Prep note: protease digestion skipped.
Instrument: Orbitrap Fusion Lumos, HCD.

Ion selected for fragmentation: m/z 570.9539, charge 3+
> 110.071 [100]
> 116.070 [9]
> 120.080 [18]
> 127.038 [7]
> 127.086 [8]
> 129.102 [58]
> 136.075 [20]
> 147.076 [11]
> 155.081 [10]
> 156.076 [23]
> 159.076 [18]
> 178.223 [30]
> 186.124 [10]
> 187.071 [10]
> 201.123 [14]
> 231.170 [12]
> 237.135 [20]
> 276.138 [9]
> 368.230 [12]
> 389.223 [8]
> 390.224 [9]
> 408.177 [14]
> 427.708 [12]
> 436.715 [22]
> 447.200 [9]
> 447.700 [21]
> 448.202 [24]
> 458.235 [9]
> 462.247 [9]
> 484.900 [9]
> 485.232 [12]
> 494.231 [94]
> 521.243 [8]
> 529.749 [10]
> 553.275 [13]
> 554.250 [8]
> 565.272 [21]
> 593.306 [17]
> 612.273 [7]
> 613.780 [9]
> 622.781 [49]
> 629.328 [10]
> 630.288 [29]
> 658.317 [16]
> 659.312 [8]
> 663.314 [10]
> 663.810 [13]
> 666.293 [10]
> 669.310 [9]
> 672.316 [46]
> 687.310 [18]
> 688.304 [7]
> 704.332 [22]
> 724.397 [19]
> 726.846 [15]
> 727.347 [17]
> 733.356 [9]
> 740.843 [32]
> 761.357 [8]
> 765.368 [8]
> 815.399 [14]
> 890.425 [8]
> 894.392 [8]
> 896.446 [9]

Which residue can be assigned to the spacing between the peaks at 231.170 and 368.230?
That is a gap of 137.060, so it matches histidine (H) (residue mass 137.059).

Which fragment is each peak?
ion	m/z
y2	231.170
y3	368.230
y7	724.397
y9	896.446
b2	187.071
b6	630.288
b7	687.310
b8	815.399
b9^2	436.715
b10^2	494.231
b11^2	529.749
b12^2	565.272
b13^2	622.781
b14^2	672.316
b15^2	740.843
b6-H2O	612.273
b9-H2O^2	427.708
b10-H2O^2	485.232
b11-NH3^2	521.243
b13-H2O^2	613.780
b14-H2O^2	663.314
b14-NH3^2	663.810
a2	159.076
a7	659.312
int(GK)	186.124
int(VH)	237.135
immonium H	110.071

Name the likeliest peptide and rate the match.
DASRAEGKGDAADVHVL
Match confidence: secure

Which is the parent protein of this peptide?
Caleosin (LOC123430511, A0A8I6XDR0, Hordeum vulgare), residues 12 to 28; number of other genes with the same peptide: 1.

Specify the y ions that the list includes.
y2, y3, y7 and y9.

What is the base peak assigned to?
You are looking at immonium H at m/z 110.071, which corresponds to the immonium ion of histidine.

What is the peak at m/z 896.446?
At m/z 896.446: y9, corresponding to the last 9 residues (GDAADVHVL), charge 1+.